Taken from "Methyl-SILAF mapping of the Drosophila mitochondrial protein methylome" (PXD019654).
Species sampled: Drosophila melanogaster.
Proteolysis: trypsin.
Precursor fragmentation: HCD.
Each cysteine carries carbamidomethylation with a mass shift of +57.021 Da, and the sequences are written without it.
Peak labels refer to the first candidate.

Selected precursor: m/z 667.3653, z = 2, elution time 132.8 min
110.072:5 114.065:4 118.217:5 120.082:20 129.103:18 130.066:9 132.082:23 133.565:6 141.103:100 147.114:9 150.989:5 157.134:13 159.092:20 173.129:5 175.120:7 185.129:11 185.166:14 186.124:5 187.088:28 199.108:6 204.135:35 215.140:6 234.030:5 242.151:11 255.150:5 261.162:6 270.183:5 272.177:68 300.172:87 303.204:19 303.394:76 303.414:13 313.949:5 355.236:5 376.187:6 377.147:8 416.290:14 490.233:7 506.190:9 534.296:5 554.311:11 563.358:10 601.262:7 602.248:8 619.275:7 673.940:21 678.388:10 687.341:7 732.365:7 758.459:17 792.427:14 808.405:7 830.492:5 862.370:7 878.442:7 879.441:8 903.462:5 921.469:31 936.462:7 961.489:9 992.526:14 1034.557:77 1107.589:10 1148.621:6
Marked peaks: [(120.082, "imm. F"), (129.103, "y1-H2O"), (147.114, "y1"), (159.092, "imm. W"), (186.124, "y2-H2O"), (204.135, "y2"), (261.162, "internal-FL"), (270.183, "internal-LVG"), (272.177, "a2"), (300.172, "b2"), (303.204, "y3"), (376.187, "internal-DFL"), (377.147, "internal-NDF"), (416.290, "y4"), (490.233, "internal-NDFL"), (506.190, "internal-ENDF"), (563.358, "y5"), (678.388, "y6"), (792.427, "y7"), (903.462, "y8-H2O"), (921.469, "y8"), (1034.557, "y9")]
Call: LWLENDFLVGK
How sure: 99%
Mods: none | Elemental formula: C64H96N14O17 | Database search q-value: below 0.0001 | Stretches of unproven order: L1-W2